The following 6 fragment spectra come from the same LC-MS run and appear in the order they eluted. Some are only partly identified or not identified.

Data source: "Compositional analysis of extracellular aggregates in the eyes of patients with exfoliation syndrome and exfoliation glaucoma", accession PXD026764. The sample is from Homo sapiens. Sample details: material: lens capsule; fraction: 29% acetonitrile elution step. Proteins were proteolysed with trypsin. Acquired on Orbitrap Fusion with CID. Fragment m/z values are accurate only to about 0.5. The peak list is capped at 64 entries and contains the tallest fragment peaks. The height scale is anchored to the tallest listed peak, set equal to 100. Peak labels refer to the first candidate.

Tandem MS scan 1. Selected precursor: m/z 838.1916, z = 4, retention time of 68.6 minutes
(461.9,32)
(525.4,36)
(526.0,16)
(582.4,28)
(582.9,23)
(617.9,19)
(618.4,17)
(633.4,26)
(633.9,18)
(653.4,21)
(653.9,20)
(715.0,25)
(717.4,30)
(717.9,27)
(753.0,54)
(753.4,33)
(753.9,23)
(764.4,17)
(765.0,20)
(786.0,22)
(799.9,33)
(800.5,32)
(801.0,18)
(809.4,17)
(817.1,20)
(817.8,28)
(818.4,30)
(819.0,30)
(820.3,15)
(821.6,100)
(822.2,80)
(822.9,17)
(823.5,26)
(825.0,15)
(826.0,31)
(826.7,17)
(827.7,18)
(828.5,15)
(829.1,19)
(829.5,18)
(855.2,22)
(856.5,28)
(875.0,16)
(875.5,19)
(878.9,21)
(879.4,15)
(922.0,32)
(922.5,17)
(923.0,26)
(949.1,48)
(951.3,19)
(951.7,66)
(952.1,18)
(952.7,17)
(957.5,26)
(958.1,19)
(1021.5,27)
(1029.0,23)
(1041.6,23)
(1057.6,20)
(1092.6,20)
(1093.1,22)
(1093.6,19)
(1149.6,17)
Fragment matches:
820.3 y3
525.4 y5^2
922.0 y12^2
715.0 b4
786.0 b5
461.9 b6^2
753.0 b12^2
875.5 b14^2
1092.6 b18^2 or y16^2
Best candidate: [TMT6plex]-DQLEAHIQAAQAMLAM[Oxidation]DTDETSK[TMT6plex]K[TMT6plex] with an M+1 precursor
Confidence: 0.99

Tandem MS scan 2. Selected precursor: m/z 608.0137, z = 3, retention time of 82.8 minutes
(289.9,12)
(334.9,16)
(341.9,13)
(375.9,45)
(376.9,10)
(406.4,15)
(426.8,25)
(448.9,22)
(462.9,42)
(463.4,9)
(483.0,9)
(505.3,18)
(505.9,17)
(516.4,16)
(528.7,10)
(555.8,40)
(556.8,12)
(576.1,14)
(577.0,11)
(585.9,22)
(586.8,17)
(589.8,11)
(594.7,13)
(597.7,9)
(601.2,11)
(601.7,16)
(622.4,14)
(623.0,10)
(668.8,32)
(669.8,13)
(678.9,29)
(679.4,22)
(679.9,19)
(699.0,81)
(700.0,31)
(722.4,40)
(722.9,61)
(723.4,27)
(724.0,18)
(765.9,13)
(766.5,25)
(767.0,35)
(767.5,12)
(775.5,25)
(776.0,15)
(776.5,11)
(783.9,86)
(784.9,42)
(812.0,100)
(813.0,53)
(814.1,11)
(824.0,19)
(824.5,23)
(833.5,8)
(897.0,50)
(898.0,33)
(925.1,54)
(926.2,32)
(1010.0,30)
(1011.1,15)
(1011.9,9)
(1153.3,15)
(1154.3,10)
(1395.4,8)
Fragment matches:
289.9 y2
426.8 y3
555.8 y4
668.8 y5
334.9 y5^2
783.9 y6
897.0 y7
448.9 y7^2
1010.0 y8
505.3 y8^2
585.9 b3
699.0 b4
812.0 b5
925.1 b6
462.9 b6^2
1153.3 b8
1395.4 b10
767.0 b11^2
824.5 b12^2
601.7 precursor-H2O^3
556.8 y4 iso1
669.8 y5 iso1
700.0 b4 iso1
784.9 y6 iso1
813.0 b5 iso1
898.0 y7 iso1
926.2 b6 iso1
1011.1 y8 iso1
1154.3 b8 iso1
Best candidate: [TMT6plex]-LENLLLLDLQ[Deamidated]HN[Deamidated]R
Confidence: 0.95

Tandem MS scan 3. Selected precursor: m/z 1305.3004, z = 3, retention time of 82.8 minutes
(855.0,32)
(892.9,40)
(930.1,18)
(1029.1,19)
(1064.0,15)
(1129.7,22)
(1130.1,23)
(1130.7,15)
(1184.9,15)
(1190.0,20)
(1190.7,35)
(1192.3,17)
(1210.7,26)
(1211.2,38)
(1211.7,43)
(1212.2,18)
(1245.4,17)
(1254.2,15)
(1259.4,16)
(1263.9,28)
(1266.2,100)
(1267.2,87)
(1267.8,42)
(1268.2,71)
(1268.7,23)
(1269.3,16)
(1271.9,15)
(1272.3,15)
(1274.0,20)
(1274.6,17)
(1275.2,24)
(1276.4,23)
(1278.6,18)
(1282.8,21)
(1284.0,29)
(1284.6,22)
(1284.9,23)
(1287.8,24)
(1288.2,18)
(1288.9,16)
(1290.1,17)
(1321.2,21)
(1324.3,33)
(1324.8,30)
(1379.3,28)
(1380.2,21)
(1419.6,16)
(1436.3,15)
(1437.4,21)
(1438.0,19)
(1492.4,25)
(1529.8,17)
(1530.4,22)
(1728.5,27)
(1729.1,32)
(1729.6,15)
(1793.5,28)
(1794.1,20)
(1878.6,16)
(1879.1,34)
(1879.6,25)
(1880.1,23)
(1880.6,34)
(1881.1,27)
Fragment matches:
855.0 y6
1266.2 y10
1379.3 y11
1492.4 y12
1728.5 y29^2
930.1 b7
1029.1 b8
1192.3 b9
1321.2 b10
1064.0 b17^2
1129.7 b18^2
1211.2 b19^2
1267.8 b20^2
1324.3 b21^2
1436.3 b23^2
1529.8 b25^2
1267.2 y10 iso1
1380.2 y11 iso1
Best candidate: [TMT6plex]-VEGGTWAVYERPNFAGYMYILPQGEYPEYQR with an M+1 precursor
Confidence: 0.40
Also possible: [TMT6plex]-VEGGTWAVYERPN[Deamidated]FAGYMYILPQGEYPEYQR, probability 0.05

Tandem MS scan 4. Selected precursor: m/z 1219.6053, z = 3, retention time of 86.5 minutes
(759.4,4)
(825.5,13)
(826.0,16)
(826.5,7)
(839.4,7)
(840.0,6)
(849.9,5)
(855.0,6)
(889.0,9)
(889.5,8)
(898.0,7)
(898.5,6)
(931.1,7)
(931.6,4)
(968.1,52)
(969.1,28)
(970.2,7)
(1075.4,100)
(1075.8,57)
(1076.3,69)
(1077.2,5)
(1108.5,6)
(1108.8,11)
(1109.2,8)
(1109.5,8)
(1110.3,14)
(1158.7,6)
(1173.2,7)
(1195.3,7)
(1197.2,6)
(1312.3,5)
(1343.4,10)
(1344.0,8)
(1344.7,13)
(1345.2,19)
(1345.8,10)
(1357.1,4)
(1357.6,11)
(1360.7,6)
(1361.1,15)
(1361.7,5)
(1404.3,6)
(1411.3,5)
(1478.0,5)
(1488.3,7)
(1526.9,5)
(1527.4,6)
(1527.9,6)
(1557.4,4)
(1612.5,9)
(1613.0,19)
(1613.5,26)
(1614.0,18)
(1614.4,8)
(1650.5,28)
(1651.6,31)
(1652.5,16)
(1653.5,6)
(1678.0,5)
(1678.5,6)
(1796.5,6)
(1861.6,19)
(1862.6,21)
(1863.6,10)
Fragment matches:
1110.3 y9
1197.2 y10
1488.3 y13
1651.6 y14
826.0 y14^2
1861.6 y16
1173.2 y21^2
1345.2 y24^2
855.0 b6
968.1 b7
1312.3 b10
1678.5 b14-H2O
1075.8 b18-H2O^2
969.1 b7 iso1
1652.5 y14 iso1
1862.6 y16 iso1
Best candidate: [TMT6plex]-HSQTTAIPSC[Carbamidomethyl]PEGTVPLYSGFSFLFVQ[Deamidated]GN[Deamidated]QR
Confidence: 0.45
Also possible: [TMT6plex]-HSQTTAIPSC[Carbamidomethyl]PEGTVPLYSGFSFLFVQGN[Deamidated]Q[Deamidated]R, probability 0.15; [TMT6plex]-HSQTTAIPSC[Carbamidomethyl]PEGTVPLYSGFSFLFVQ[Deamidated]GNQ[Deamidated]R, probability 0.15

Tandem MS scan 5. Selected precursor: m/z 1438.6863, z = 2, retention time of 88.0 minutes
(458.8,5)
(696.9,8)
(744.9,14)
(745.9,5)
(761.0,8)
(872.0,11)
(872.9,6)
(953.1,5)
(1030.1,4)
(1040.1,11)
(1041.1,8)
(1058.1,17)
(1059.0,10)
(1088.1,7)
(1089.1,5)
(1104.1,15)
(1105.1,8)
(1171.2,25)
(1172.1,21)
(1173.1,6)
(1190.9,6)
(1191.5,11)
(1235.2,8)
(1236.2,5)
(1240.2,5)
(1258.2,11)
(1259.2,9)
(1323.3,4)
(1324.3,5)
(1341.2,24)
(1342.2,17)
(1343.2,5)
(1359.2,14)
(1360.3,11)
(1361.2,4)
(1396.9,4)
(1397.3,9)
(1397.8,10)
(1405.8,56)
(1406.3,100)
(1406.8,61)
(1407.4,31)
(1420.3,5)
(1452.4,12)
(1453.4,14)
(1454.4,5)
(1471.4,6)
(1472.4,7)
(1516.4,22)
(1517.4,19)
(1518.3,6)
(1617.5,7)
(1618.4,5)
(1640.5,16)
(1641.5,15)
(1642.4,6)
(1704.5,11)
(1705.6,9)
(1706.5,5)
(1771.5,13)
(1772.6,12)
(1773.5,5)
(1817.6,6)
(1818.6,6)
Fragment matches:
744.9 y7
1104.1 y10
1235.2 y11
1516.4 y14
1617.5 y15
1704.5 y16
1817.6 y17
458.8 b2
872.0 b5
1058.1 b6
1171.2 b7
1258.2 b8
1359.2 b9
1640.5 b12
1771.5 b13
1040.1 b6-H2O
1240.2 b8-H2O
1341.2 b9-H2O
1030.1 a6
745.9 y7 iso1
872.9 b5 iso1
1059.0 b6 iso1
1105.1 y10 iso1
1172.1 b7 iso1
1236.2 y11 iso1
1259.2 b8 iso1
1360.3 b9 iso1
1517.4 y14 iso1
1618.4 y15 iso1
1641.5 b12 iso1
1705.6 y16 iso1
1772.6 b13 iso1
1818.6 y17 iso1
Best candidate: [TMT6plex]-NDYSYWLSTPALMPM[Oxidation]N[Deamidated]MAPITGR with an M+1 precursor
Confidence: 0.40

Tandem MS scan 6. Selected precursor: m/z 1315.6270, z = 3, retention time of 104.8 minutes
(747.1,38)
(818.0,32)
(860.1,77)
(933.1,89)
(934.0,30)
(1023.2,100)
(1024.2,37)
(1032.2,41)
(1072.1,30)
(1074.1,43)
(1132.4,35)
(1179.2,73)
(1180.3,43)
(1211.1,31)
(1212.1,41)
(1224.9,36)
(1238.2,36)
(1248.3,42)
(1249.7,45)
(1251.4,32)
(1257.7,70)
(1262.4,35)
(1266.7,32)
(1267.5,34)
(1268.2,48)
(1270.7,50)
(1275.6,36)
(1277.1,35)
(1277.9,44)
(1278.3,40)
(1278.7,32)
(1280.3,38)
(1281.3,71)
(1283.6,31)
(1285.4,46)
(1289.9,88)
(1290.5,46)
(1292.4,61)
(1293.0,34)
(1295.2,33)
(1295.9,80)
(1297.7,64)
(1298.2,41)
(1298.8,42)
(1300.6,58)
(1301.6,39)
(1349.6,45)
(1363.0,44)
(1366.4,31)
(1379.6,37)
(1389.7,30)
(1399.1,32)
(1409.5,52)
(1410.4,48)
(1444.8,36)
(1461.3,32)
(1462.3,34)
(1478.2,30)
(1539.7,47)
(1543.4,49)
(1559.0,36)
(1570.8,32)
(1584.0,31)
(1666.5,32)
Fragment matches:
818.0 y5
933.1 y6
1032.2 y7
1179.2 y8
1666.5 y12
1211.1 y18^2
1268.2 y19^2
1461.3 y23^2
747.1 b4
860.1 b5
1023.2 b6
1409.5 b10
1074.1 b16^2
1290.5 b20^2
934.0 y6 iso1
1024.2 b6 iso1
1180.3 y8 iso1
1410.4 b10 iso1
Best candidate: [TMT6plex]-YQILLYN[Deamidated]GDVDMAC[Carbamidomethyl]NFMGDEWFVDSLNQK[TMT6plex]
Confidence: 0.35